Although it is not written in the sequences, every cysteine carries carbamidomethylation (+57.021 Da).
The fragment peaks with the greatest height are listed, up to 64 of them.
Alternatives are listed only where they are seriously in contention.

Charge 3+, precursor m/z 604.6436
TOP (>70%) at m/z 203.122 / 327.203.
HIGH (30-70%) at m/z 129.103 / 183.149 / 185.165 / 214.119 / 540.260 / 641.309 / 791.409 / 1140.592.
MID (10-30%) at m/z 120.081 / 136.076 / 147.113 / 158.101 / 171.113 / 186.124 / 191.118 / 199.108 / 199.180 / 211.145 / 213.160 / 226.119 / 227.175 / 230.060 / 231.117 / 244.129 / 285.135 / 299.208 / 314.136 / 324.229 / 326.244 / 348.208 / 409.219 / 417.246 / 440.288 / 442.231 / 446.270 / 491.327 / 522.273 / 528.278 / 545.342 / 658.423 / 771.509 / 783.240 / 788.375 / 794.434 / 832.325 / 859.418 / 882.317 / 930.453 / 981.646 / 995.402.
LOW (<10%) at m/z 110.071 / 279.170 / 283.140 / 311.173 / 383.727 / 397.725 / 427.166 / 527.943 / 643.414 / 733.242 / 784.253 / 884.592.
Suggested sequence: MVPTDKPLAAFTMFSR (0.99)
Chemical formula: C82H130N20O22S2
Calculated mass: 1810.9110 Da
Precursor mass error: -1.1 ppm
Explained intensity: 34%
Protein's organism: Homo sapiens
Measured neutral mass: 1810.909 Da
Order not shown by the fragments: M1-V2, P3-K6, F14-R16
Fragment annotation:
  120.081 immonium F
  203.122 a2
  231.117 b2
  314.136 PTD internal
  409.219 y3
  442.231 PTDK internal
  522.273 y9++
  527.943 y14+++
  528.278 y14+++ 13C
  540.260 y4
  641.309 y5
  788.375 y6
  791.409 y14++
  859.418 y7
  930.453 y8
  1140.592 y10

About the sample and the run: Sample source (organism): Homo sapiens. The experiment used HCD for fragmentation.